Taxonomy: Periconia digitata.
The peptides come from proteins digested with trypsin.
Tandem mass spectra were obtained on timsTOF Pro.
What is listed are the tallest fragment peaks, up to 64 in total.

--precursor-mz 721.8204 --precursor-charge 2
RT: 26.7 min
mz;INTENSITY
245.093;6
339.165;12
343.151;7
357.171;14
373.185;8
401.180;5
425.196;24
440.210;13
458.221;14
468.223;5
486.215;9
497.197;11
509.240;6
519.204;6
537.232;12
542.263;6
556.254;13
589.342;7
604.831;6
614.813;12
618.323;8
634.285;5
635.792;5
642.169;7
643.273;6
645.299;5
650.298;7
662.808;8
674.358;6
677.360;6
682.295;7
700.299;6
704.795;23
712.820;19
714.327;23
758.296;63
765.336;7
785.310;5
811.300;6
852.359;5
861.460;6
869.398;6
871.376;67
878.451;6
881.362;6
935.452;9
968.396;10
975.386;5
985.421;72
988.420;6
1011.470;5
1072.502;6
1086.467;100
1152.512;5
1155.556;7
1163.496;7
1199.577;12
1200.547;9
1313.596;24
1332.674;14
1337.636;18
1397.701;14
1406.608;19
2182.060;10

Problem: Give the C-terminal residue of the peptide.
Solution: Lysine, i.e. K.

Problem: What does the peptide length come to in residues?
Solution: Residue count: 12.

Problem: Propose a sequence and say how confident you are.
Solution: ENLTNLDSMYDK
Estimated confidence: 0.99

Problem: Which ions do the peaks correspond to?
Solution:
y3	425.196
y5	643.273
y6	758.296
y7	871.376
y8	985.421
y9	1086.467
y10	1199.577
y11	1313.596
b3	357.171
b4	458.221
y8-NH3	968.396
b3-H2O	339.165
b4-H2O	440.210
b8-H2O	869.398
b10-H2O	1163.496
precursor-H2O++	712.820